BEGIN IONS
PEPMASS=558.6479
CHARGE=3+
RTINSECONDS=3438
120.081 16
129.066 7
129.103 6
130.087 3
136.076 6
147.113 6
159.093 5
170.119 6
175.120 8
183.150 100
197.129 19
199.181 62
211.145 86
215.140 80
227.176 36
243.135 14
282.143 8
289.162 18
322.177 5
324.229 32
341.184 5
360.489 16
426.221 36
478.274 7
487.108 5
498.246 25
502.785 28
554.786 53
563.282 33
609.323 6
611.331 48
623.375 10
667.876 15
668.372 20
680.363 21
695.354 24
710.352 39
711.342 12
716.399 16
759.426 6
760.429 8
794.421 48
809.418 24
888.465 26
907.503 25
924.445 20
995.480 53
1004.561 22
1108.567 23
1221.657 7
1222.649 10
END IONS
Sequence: EIPLLLADVFHHNR (confident, 99%)
Theoretical neutral mass: 1672.9049 Da
Precursor error: +10.1 ppm
Backbone bonds with an ion: 12 of 13
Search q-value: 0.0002
Taxon: Dictyostelium discoideum
Observed mass: 1672.922 Da
Order not shown by the fragments: E1-I2
Peak identities: 175.120 is y1, 289.162 is y2, 426.221 is y3, 563.282 is y4, 282.143 is y4++, 710.352 is y5, 809.418 is y6, 924.445 is y7, 995.480 is y8, 498.246 is y8++, 1108.567 is y9, 554.786 is y9++, 1221.657 is y10, 611.331 is y10++, 667.876 is y11++, 716.399 is y12++, 243.135 is b2, 322.177 is b3-H2O, 215.140 is a2, 183.150 is int IP-CO, 199.181 is int LL-CO, 211.145 is int IP, 227.176 is int LL, 324.229 is int IPL, 623.375 is int PLLLAD, 120.081 is imm F

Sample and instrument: The analysed material came from Dictyostelium discoideum. Digested with trypsin. Acquisition details: instrument Q Exactive, fragmentation HCD.